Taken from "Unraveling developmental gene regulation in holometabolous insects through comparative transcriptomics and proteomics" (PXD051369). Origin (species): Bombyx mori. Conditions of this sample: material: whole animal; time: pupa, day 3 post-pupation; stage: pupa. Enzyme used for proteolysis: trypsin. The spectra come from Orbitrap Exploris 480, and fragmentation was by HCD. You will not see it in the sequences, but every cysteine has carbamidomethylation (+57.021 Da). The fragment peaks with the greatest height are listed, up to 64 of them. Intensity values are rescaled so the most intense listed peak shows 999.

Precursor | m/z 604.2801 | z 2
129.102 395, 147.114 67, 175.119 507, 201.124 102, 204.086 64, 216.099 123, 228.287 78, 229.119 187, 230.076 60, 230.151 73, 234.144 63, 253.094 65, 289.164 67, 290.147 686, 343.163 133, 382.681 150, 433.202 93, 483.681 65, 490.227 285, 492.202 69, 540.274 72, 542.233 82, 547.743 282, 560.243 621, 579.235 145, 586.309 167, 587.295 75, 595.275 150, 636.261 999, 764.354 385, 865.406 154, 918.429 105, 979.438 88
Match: LDNTKGSSDDR
Chance of being right: 99%
Elemental formula: C46H78N16O22; Bonds covered: 9 of 10; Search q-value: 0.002; Residues whose order the peaks leave open: S8-D9
Annotation: 636.261 y6; 290.147 y2; 175.119 y1; 764.354 y7; 490.227 y9^2; 547.743 y10^2; 229.119 b2; 865.406 y8; 595.275 precursor-H2O^2; 382.681 y7^2; 579.235 y5; 343.163 b3; 216.099 internal NT; 918.429 b9; 201.124 a2; 433.202 y8^2; 979.438 y9; 230.151 internal TK; 492.202 y4; 230.076 internal DN